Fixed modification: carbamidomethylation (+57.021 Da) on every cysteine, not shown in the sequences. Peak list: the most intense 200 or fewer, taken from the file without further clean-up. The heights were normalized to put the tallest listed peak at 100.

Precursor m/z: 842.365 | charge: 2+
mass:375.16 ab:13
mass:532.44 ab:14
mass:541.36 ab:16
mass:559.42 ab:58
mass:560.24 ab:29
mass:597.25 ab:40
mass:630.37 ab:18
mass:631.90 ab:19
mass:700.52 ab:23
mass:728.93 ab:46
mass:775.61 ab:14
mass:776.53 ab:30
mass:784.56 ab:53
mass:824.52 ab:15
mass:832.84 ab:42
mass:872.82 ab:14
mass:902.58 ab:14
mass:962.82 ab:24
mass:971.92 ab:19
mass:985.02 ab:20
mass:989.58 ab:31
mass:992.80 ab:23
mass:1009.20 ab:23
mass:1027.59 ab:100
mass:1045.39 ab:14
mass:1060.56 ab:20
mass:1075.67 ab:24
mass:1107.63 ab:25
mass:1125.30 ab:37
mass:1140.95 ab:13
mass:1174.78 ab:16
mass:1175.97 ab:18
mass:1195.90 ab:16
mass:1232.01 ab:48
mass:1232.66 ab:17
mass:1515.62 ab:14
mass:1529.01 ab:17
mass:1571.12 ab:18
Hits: {"ADVS[Phospho]GGGASSGGAAPSVEK": "strong"}
Formula: C64H107N20O31P
Intensity explained: 36%
Bonds covered: 7 of 18
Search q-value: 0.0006
Observed mass: 1682.715 Da
Residues the ladder does not order: A1-G5, S10-A13, P15-S16, V17-K19
Assigned peaks: 1027.59: b14-98; 559.42: y5; 597.25: b8-98; 1125.30: b14; 989.58: y11; 1060.56: y12; 630.37: y6; 1174.78: y14; 541.36: y5-18; 902.58: y10; 375.16: y3

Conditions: Experimental condition: organism: Chlamydomonas reinhardtii; material: cells; genotype: wild type; medium: photoautotrophic, nitrogen-deficient, air with 5% CO2. Digestion enzyme: trypsin. Instrument of acquisition: LTQ Orbitrap. Fragment m/z values are accurate only to about 0.5.